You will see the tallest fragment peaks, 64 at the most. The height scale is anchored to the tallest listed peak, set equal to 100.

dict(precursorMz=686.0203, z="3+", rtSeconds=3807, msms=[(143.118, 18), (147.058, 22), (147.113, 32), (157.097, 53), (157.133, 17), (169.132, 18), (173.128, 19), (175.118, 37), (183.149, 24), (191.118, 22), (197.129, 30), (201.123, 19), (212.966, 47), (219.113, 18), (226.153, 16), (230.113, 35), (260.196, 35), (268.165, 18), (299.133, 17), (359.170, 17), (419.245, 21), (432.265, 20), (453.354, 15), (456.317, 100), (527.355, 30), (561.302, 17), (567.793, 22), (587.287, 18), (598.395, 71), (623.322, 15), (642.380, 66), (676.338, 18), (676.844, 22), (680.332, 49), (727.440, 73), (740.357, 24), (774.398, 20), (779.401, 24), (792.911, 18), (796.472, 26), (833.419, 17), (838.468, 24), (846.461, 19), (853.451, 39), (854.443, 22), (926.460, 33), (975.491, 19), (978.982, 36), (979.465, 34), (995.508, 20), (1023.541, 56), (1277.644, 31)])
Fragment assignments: y1 (147.113), b2 (157.097), y2 (260.196), int(APV) (268.165), y8-H2O++ (419.245), y4 (456.317), y5 (527.355), y6 (598.395), b7 (680.332), y7 (727.440), b8 (779.401), y8-NH3 (838.468), b9 (926.460), y18++ (978.982), y11 (1277.644)
Interpretation: VGADLSHVFC(pam)TQEAAPVIK
Assignment confidence: 99%
Alternative assignments: none close
Chemical formula: C91H146N24O28S
Precursor error: -3.3 ppm
Intensity explained: 41%
Residues the ladder does not order: A3-H7, C10-Q12, P16-V17

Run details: Organism of origin: Bos taurus. Experimental condition: strain: German Holstein; material: kidney cortex and medulla; medium: total mixed ration, 15% crude protein. Enzymatic digestion was performed using trypsin. The spectra were recorded on Q Exactive HF.